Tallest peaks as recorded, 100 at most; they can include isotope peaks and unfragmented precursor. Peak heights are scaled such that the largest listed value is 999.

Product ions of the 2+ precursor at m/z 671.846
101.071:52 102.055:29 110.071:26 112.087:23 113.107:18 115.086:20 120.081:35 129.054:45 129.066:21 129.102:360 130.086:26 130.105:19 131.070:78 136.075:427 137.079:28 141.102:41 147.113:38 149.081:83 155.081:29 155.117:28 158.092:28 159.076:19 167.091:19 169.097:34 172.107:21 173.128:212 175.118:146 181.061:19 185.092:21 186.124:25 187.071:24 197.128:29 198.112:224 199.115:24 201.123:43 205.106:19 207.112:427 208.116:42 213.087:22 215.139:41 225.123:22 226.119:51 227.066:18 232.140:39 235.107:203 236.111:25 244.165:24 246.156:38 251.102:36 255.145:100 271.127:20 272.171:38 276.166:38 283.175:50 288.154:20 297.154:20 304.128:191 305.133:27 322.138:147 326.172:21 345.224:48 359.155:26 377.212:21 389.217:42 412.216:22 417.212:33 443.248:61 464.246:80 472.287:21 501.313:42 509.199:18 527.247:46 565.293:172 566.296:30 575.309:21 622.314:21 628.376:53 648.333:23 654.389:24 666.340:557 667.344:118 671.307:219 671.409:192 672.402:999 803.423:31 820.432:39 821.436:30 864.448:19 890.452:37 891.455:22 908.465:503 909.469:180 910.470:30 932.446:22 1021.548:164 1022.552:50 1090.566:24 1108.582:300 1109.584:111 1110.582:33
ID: AYSIK(glut)TTSTTR
Match probability: 90%
Could also be: none
Modifications: glutarylation on K5
Elemental formula: C57H95N15O22
Calculated mass: 1341.6776 Da
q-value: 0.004
Source protein: Keratin, type II cytoskeletal 7 (Krt7, Q9DCV7)
Taxon: Mus musculus
Precursor neutral mass: 1341.677 Da
Stretches of unproven order: A1-Y2
Interpreted peaks: 112.087 (imm R-NH3); 136.075 (imm Y); 137.079 (imm Y isotope); 158.092 (y1-NH3); 173.128 (int SI-CO); 175.118 (y1); 201.123 (int SI); 207.112 (a2); 208.116 (a2 isotope); 235.107 (b2); 236.111 (b2 isotope); 251.102 (int YS); 276.166 (y2); 304.128 (b3-H2O); 305.133 (b3-H2O isotope); 322.138 (b3); 377.212 (y3); 417.212 (b4-H2O); 443.248 (int SIK(glut)); 464.246 (y4); 565.293 (y5); 566.296 (y5 isotope); 648.333 (y6-H2O); 666.340 (y6); 667.344 (y6 isotope); 890.452 (y7-H2O); 891.455 (y7-H2O isotope); 908.465 (y7); 909.469 (y7 isotope); 910.470 (y7 2nd isotope); 1021.548 (y8); 1022.552 (y8 isotope); 1090.566 (y9-H2O); 1108.582 (y9); 1109.584 (y9 isotope); 1110.582 (y9 2nd isotope)

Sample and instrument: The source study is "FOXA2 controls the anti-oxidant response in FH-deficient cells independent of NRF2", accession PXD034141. Sample species: Mus musculus. Experimental condition: strain: Fh1fl/fl cell line; material: cells; genotype: wild type (Fh1 floxed); time: 48 hours culture; extract: RIME immunoprecipitation, on-bead tryptic digest. For digestion, trypsin was used. The mass spectrometer used was Q Exactive HF, with HCD as the fragmentation method.